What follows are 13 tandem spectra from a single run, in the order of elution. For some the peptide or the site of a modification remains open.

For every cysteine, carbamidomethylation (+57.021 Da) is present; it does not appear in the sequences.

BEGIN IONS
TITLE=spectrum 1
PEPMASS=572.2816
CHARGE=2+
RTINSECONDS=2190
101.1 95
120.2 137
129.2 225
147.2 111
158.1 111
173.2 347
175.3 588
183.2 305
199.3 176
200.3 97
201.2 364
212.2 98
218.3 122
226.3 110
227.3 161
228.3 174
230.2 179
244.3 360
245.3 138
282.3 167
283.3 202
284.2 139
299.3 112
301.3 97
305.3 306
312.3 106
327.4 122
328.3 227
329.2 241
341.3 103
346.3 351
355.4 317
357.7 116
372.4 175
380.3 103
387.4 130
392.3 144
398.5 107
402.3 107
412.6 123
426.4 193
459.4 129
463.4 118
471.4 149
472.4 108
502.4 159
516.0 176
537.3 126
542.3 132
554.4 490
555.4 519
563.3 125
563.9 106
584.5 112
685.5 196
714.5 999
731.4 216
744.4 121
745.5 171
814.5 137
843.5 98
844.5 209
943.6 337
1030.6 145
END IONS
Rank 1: not identified
Precursor neutral mass: 1142.549 Da

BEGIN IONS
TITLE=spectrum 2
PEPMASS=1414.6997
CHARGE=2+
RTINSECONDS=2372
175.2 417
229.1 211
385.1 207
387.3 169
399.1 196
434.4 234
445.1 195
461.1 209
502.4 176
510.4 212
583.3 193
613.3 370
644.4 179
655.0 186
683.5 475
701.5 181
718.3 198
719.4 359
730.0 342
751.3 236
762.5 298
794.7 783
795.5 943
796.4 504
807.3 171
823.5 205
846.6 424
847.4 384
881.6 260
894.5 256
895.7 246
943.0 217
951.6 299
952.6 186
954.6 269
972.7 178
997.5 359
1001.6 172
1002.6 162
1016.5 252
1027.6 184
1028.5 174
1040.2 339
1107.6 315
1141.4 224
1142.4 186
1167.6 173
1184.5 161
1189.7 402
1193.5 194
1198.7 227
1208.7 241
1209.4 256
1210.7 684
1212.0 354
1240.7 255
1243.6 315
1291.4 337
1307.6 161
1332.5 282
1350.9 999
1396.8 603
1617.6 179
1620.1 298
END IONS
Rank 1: no reliable match
Precursor neutral mass: 2827.385 Da

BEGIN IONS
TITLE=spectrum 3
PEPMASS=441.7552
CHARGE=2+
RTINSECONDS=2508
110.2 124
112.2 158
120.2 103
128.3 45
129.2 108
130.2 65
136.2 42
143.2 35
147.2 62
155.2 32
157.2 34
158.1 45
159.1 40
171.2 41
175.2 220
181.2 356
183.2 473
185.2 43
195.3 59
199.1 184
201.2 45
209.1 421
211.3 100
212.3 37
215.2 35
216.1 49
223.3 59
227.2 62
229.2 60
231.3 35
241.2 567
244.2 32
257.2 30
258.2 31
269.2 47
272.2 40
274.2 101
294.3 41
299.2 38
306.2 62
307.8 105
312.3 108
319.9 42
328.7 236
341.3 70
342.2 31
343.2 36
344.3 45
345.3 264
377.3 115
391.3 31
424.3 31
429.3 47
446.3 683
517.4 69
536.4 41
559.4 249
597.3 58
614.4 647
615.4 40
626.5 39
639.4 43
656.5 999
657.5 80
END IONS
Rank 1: EPPITGLR [probable]
Bonds covered: 6 of 7
Precursor neutral mass: 881.496 Da
Peak assignments: 157.2 (y1-H2O), 175.2 (y1), 199.1 (a2), 209.1 (b2-H2O), 227.2 (b2), 306.2 (b3-H2O), 328.7 (y6++), 345.3 (y3), 377.3 (y7++), 429.3 (y4-NH3), 446.3 (y4), 559.4 (y5), 656.5 (y6), 657.5 (y6 13C)

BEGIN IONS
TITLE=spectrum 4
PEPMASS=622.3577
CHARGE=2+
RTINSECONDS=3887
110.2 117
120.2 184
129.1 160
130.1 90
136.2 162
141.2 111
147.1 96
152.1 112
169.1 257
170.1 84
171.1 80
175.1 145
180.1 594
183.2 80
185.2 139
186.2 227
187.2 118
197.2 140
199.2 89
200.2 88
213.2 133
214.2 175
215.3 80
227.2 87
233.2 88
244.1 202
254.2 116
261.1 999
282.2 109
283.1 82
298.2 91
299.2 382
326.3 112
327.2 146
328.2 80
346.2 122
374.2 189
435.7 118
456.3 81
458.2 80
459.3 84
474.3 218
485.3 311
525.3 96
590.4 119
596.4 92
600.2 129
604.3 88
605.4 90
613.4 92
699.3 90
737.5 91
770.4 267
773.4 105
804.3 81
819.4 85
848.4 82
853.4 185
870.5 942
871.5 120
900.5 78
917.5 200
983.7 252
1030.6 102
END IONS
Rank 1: LM(ox)IPSLVQAQK [probable]
Bonds covered: 5 of 10
Precursor neutral mass: 1242.701 Da
Peak assignments: 129.1 (y1-H2O), 147.1 (y1), 233.2 (a2), 261.1 (b2), 346.2 (y3 or a3), 374.2 (b3), 456.3 (y4-H2O), 474.3 (y4), 613.4 (precursor-H2O++), 770.4 (b7), 773.4 (y7), 853.4 (y8-NH3), 870.5 (y8), 871.5 (y8 13C), 983.7 (y9)

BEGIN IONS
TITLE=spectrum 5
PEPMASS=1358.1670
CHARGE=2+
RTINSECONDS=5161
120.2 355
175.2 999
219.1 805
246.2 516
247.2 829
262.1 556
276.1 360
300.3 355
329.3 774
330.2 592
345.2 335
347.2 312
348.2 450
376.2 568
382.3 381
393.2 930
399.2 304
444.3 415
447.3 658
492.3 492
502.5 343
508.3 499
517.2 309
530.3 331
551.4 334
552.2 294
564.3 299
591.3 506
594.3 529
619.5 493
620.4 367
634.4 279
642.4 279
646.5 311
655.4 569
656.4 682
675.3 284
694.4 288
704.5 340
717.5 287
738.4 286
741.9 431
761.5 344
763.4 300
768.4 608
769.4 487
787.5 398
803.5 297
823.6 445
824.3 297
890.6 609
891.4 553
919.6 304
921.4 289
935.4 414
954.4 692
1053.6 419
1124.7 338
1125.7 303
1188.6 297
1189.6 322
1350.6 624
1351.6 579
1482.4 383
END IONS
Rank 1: LGEDGMTWEQIPGVTLPSSEAATVAR [likely]
Precursor neutral mass: 2714.319 Da
Peak assignments: 175.2 (y1), 246.2 (y2), 300.3 (b3), 345.2 (y3), 517.2 (y5), 642.4 (y13-H2O++), 704.5 (b7), 717.5 (y7), 890.6 (b8)

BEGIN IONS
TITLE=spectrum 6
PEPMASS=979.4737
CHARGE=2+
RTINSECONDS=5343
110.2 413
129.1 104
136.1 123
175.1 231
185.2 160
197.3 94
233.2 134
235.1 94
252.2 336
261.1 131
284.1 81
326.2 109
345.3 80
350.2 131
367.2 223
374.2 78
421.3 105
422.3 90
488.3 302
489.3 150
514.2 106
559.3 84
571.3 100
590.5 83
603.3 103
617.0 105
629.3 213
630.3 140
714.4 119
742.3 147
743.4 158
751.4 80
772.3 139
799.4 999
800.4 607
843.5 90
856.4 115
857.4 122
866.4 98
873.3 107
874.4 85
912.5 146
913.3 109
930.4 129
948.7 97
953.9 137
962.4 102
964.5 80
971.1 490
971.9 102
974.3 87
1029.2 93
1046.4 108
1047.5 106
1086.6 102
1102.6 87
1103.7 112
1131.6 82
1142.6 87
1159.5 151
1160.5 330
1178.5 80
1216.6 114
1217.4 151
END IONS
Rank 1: unidentified
Precursor neutral mass: 1956.933 Da

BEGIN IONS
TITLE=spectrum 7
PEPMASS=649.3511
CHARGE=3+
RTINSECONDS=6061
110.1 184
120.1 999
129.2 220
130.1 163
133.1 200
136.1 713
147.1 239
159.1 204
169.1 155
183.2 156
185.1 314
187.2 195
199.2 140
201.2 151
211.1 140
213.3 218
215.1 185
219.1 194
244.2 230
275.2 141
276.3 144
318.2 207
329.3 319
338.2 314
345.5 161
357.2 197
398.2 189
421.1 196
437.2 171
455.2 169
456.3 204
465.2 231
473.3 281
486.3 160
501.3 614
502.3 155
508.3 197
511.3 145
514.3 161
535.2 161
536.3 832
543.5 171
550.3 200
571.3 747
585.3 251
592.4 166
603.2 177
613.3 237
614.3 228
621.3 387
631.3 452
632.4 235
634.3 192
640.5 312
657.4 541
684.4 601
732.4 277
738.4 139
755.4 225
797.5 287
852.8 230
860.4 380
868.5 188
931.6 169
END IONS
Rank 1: no reliable match
Precursor neutral mass: 1945.031 Da

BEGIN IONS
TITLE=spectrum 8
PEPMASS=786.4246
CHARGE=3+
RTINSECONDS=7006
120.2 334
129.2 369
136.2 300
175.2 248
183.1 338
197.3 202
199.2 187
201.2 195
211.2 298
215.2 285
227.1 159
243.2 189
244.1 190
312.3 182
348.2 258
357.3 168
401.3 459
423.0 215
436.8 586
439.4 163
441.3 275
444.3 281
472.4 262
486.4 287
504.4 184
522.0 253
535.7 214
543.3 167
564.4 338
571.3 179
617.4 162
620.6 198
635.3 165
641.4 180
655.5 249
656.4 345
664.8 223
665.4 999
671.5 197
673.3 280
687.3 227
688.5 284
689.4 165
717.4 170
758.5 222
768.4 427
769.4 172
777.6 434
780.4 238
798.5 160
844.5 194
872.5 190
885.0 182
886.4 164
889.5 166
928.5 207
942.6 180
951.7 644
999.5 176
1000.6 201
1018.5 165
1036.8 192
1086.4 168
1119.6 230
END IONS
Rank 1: not identified
Precursor neutral mass: 2356.252 Da

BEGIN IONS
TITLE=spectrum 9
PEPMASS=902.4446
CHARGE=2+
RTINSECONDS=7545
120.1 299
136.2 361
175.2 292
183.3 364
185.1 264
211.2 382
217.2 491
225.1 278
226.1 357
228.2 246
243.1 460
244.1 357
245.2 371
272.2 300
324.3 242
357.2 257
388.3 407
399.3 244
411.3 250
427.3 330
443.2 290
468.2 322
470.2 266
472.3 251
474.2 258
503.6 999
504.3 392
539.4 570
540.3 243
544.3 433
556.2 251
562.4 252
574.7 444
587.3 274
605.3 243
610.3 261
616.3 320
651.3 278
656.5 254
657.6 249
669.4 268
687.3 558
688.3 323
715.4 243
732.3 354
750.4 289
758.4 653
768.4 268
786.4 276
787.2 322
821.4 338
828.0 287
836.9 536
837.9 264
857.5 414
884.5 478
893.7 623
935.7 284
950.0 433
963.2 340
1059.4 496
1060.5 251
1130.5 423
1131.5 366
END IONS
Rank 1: no confident match
Precursor neutral mass: 1802.875 Da

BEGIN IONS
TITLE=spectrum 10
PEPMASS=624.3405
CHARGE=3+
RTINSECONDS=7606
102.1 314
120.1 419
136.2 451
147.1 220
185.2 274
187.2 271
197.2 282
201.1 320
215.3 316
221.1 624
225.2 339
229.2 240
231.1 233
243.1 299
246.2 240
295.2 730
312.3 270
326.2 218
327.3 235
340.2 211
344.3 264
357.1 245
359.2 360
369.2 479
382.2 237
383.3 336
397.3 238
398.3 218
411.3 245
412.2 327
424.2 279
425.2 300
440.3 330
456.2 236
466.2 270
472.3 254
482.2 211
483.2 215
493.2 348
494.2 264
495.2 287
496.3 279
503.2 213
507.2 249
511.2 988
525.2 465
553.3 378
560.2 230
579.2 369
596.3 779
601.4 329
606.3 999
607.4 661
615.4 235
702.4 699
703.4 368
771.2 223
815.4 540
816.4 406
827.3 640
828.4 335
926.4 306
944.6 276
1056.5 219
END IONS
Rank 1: no confident match
Precursor neutral mass: 1870.000 Da

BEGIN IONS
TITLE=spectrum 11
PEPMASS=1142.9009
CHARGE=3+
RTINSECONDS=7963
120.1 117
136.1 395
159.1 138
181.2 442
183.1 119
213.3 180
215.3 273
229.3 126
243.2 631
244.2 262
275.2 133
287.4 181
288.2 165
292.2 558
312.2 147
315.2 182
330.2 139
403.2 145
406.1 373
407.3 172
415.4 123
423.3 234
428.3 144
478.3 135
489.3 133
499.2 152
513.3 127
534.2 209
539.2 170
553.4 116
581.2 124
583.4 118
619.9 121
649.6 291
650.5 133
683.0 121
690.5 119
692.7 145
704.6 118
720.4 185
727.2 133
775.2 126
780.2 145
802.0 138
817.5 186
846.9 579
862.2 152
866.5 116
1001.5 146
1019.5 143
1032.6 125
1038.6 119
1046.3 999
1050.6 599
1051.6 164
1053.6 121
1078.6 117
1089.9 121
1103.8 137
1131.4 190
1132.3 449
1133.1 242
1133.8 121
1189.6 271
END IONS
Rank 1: unknown
Precursor neutral mass: 3425.681 Da

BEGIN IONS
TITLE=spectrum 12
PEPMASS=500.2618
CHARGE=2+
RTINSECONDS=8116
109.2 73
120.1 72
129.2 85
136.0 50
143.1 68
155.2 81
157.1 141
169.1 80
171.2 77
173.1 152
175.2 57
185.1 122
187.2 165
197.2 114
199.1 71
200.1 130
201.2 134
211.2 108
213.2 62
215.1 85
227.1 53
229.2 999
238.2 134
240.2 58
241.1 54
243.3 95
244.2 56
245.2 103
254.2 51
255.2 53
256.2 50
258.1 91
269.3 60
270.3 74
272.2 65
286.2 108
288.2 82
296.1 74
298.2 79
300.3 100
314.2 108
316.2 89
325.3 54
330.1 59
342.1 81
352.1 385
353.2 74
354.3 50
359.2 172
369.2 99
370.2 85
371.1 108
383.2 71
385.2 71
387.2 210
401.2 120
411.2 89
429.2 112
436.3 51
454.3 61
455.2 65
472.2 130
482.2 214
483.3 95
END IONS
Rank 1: unknown
Precursor neutral mass: 998.509 Da

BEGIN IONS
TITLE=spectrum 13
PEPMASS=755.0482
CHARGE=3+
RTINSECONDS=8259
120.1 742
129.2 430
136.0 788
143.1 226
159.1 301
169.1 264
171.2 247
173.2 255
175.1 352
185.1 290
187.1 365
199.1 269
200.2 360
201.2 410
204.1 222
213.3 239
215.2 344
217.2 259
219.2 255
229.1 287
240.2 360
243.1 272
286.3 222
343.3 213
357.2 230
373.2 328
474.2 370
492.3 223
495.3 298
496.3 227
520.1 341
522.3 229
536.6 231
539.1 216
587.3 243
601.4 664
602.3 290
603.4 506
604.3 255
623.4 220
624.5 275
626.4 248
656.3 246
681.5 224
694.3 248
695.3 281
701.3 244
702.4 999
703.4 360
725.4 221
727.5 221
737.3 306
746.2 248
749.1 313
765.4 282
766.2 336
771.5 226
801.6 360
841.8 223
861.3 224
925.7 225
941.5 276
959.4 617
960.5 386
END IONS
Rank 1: unassigned
Precursor neutral mass: 2262.123 Da

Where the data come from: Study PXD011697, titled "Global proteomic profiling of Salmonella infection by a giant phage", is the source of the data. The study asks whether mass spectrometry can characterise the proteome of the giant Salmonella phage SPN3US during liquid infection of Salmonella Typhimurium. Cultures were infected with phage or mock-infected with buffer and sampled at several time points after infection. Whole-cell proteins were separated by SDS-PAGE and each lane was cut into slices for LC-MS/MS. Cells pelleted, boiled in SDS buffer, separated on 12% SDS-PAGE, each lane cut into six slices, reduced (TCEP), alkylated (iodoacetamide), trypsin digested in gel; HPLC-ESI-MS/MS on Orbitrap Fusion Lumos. Conditions of this sample: organism: Salmonella enterica serovar Typhimurium; material: cells; medium: M9CA medium with glucose. Digestion enzyme: trypsin. Instrument used: Orbitrap Fusion Lumos. MS2 resolution: low (0.5 m/z tolerance).